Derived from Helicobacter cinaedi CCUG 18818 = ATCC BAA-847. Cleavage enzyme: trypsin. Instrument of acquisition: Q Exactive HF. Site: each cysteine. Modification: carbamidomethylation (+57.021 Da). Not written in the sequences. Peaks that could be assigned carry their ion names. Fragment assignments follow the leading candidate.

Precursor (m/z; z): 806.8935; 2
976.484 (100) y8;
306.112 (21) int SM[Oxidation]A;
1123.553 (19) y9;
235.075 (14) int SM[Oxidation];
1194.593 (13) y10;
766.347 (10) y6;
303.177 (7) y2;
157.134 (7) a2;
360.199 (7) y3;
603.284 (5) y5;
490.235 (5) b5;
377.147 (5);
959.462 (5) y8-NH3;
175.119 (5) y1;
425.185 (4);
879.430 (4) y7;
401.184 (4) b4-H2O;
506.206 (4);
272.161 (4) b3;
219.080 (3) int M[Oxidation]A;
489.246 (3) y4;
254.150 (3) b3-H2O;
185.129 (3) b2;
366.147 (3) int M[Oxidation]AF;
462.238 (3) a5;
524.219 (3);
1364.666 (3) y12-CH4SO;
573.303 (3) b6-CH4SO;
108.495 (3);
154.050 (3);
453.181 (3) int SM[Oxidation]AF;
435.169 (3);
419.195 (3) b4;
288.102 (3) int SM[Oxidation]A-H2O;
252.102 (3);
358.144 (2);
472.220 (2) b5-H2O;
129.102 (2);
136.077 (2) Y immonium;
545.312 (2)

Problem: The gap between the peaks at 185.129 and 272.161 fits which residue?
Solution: Between the peaks lies a gap of 87.032, matching serine (S), for which the residue mass is 87.032.

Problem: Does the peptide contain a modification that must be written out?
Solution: Yes, the following: oxidation on M4.

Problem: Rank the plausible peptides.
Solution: AISM[Oxidation]AFPIYNEGQR (high)

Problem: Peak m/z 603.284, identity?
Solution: The peak at m/z 603.284 is assigned to y5, which represents the last 5 residues (NEGQR), charge 1+.

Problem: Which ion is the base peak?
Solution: At m/z 976.484: y8, corresponding to the last 8 residues (PIYNEGQR), charge 1+.

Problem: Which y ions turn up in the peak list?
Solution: y1, y2, y3, y4, y5, y6, y7, y8, y9 and y10.

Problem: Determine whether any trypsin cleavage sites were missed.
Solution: No.